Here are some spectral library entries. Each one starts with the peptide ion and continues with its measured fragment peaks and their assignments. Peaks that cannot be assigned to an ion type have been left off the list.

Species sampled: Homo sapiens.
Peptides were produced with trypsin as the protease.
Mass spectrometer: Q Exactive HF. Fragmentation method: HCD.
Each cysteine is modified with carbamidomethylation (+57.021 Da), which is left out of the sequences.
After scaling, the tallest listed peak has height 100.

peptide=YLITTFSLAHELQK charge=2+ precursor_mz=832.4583
<peaks>
129.102 : 7.5 y1-H2O
130.086 : 6.1 y1-NH3
136.076 : 39.1 imm Y
147.113 : 10.5 y1
187.144 : 5.0 internal IT-CO
215.139 : 10.6 internal IT
249.160 : 88.5 a2
257.161 : 4.5 y2-H2O
258.145 : 6.3 y2-NH3
275.171 : 6.4 y2
277.154 : 100.0 b2
388.255 : 8.3 y3
390.238 : 9.5 b3
473.275 : 4.7 b4-H2O
491.286 : 5.7 b4
517.298 : 11.0 y4
536.793 : 4.7 y9^2
587.318 : 6.2 y10^2
637.840 : 14.1 y11^2
654.357 : 23.7 y5
694.382 : 14.2 y12^2
725.393 : 21.9 y6
838.478 : 11.7 y7
925.509 : 32.6 y8
1072.578 : 30.4 y9
1173.625 : 27.4 y10
1274.673 : 47.5 y11
1387.758 : 18.6 y12
</peaks>
Conf.: almost certain, 99%

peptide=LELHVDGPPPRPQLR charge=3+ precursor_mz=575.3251
<peaks>
175.119 : 25.3 y1
215.139 : 17.1 a2
237.134 : 7.6 internal HV
243.134 : 22.0 b2
251.150 : 12.8 internal LH
456.921 : 40.1 y12^3
465.282 : 6.8 a4
480.791 : 6.5 y8^2
493.278 : 7.5 b4
494.616 : 12.6 y13^3
509.301 : 100.0 y9^2
566.814 : 43.5 y10^2
616.349 : 56.3 y11^2
684.878 : 30.1 y12^2
741.420 : 18.9 y13^2
</peaks>
Conf.: almost certain, 99%

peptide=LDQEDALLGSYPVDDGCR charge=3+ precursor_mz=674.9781
<peaks>
136.076 : 81.2 imm Y
175.119 : 14.5 y1
392.171 : 24.4 y3
409.677 : 35.4 y7^2
507.198 : 14.5 y4
622.225 : 27.3 y5
672.283 : 13.0 b6
721.292 : 14.8 y6
785.368 : 20.8 b7
818.346 : 100.0 y7
1125.465 : 9.8 y10
</peaks>
Conf.: almost certain, 99%

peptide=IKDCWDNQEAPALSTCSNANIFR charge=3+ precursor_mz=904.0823
<peaks>
120.081 : 12.8 imm F
141.102 : 17.7 internal AP-CO
159.092 : 18.4 imm W
169.097 : 48.6 internal AP
175.119 : 16.1 y1
242.186 : 9.1 b2
282.181 : 21.2 internal PAL
322.187 : 24.1 y2
549.315 : 17.6 y4
620.352 : 13.9 y5
630.288 : 8.7 internal PALSTC
725.859 : 31.8 y13^2
734.394 : 20.4 y6
821.427 : 57.7 y7
981.456 : 57.3 y8
1082.504 : 56.1 y9
1169.537 : 100.0 y10
1189.493 : 11.7 b9
1243.502 : 12.1 b10-NH3
1260.524 : 37.4 b10
1282.623 : 26.8 y11
1353.663 : 13.3 y12
1428.621 : 9.5 b12
1450.711 : 38.7 y13
</peaks>
Conf.: almost certain, 99%